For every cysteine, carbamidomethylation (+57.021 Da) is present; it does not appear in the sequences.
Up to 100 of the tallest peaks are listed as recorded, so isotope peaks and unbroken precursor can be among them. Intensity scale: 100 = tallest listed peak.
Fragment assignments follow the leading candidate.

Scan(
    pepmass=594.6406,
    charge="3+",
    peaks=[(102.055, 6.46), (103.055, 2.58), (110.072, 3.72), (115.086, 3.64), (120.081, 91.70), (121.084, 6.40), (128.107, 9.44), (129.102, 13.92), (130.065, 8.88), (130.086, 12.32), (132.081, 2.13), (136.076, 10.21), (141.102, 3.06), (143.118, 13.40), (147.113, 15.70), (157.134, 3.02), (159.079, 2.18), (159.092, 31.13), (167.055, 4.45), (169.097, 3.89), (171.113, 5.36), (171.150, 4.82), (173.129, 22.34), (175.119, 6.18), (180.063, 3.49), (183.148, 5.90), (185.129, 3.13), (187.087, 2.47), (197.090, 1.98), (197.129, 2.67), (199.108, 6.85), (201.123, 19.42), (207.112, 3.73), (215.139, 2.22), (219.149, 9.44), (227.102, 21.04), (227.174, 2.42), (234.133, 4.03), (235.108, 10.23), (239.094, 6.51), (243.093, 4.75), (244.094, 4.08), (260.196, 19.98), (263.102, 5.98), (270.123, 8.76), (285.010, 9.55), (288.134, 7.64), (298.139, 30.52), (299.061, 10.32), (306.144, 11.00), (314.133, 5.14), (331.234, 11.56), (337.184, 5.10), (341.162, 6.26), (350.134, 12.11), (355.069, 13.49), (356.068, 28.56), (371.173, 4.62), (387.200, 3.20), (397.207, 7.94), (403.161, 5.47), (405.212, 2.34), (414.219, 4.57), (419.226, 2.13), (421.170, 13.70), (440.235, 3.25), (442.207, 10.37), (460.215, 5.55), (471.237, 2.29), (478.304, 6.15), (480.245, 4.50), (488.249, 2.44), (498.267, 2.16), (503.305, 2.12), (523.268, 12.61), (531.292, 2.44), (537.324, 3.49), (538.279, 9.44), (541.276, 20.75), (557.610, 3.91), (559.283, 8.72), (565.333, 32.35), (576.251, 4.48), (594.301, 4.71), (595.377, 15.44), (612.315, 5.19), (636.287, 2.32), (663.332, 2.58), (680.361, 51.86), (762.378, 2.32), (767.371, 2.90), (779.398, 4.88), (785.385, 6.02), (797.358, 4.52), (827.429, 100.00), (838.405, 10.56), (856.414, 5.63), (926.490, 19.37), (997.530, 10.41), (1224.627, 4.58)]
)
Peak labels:
y1 +K: 147.113
y2 +L: 260.196
y3 +A: 331.234
y4 +F: 478.304
y5 +S: 565.333
y6 +D: 680.361
y7 +F: 827.429
y7++: 414.219
y8 +V: 926.490
y9 +A: 997.530
y11++ +PE: 612.315
b2 +VT: 201.123
b3 +W: 387.200
b4 +T: 488.249
b5 +A: 559.283
b7 +PE: 785.385
b8 +A: 856.414
y1-H2O: 129.102
y1-NH3: 130.086
y6-NH3: 663.332
y7-H2O++: 405.212
b5-H2O: 541.276
b7-H2O: 767.371
b8-H2O: 838.405
a2: 173.129
a5: 531.292
AP-CO internal: 141.102
AV-CO internal: 143.118
AL-CO internal: 157.134
AP internal: 169.097
AV internal: 171.113
AL internal: 185.129
PE-CO internal: 199.108
SF-CO internal: 207.112
PE internal: 227.102
SF internal: 235.108
FD internal: 263.102
TW-H2O internal: 270.123
TW internal: 288.134
APE internal: 298.139
SFA internal: 306.144
FDS internal: 350.134
PEAV internal: 397.207
SFAL internal: 419.226
DSFA internal: 421.170
TWTA internal: 460.215
imm. E: 102.055
imm. F: 120.081
imm. W: 159.092
imm. F 13C: 121.084
Top candidate: VTWTAPEAVFDSFALK
Assignment confidence: almost certain
Mods: none | Error: -2.0 ppm | Intensity explained: 71% | Backbone bonds with an ion: 13 of 15 | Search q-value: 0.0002 | Species: Danio rerio | Precursor neutral mass: 1780.900 Da

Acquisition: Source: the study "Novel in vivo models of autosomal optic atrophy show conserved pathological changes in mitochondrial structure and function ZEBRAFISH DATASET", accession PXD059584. Biological source: Danio rerio. Experimental condition: material: larval heads. Proteins were subjected to digestion with trypsin. Data were collected on Q Exactive. Processing: isotope clusters collapsed and converted to charge 1; other peaks left as measured.